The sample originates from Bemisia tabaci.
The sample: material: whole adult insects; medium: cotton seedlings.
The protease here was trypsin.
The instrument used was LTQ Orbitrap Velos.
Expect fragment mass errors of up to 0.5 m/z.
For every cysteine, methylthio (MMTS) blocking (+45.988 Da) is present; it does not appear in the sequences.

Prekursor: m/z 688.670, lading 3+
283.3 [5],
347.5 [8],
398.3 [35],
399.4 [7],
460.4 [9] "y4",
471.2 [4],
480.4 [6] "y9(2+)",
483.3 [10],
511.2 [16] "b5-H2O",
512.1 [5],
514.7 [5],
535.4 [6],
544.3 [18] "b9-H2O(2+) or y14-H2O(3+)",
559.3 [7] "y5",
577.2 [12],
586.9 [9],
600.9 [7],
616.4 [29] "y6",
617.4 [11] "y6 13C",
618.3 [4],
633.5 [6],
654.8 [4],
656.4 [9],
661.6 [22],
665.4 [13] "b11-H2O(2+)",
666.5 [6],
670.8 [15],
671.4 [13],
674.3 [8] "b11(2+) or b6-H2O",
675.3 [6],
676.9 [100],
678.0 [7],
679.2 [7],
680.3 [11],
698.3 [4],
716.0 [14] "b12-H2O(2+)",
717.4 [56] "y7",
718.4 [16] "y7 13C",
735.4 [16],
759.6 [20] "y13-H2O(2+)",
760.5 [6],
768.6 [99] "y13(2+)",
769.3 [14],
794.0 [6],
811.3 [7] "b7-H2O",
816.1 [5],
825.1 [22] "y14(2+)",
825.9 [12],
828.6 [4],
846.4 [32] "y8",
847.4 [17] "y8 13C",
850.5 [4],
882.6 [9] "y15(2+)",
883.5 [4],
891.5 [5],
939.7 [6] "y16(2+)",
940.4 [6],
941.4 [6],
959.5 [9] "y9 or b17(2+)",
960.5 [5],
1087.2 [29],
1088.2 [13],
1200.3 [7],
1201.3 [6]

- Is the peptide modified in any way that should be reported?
  Yes, the following: oxidation on M9.

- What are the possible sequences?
  EGNDLYHEM(ox)IETGVISLK [99%]

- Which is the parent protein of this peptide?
  ATP synthase subunit beta (BEMITA_LOCUS2140, A0A9P0A2J4), residues 234 to 251.

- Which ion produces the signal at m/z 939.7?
  That peak, m/z 939.7, is y16(2+): the last 16 residues (NDLYHEMIETGVISLK), charge 2+.

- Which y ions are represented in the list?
  y4, y5, y6, y7, y8, y9, y13, y14, y15 and y16.

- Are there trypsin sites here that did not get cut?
  Missed cleavages: none.